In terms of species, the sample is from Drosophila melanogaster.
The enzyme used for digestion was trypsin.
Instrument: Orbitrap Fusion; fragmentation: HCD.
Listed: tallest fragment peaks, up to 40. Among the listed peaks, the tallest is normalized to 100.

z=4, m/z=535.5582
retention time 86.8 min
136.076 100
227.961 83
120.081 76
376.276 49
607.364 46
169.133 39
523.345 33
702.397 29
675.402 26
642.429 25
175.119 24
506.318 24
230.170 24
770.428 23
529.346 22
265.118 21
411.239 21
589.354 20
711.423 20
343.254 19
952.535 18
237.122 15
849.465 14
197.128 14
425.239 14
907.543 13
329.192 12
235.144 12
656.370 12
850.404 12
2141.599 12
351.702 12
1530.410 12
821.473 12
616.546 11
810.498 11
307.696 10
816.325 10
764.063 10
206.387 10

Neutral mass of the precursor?
2138.204 Da, obtained as 4 × (m/z − 1.00728).

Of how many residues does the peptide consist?
Length: 14 residues.

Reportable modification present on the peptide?
Yes. On the peptide: a TMT 6/10/11-plex tag on the N-terminus and a TMT 6/10/11-plex tag on K14.

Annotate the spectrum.
F immonium at 120.081, Y immonium at 136.076, int VP-CO at 169.133, int VP at 197.128, intact tag at 230.170, int YT-CO at 237.122, int YT at 265.118, b1 at 343.254, y1 at 376.276, b2 at 506.318, y2 at 523.345, b3-H2O at 589.354, b3 at 607.364, y4 at 711.423, b4 at 770.428, y5 at 810.498, y6 at 907.543, b6-H2O at 952.535

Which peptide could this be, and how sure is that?
  (tmt)-LYTYVTYVPVSTFK(tmt) (0.99)

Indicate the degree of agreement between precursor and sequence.
The expected m/z is 535.5590, making the error -1.5 ppm.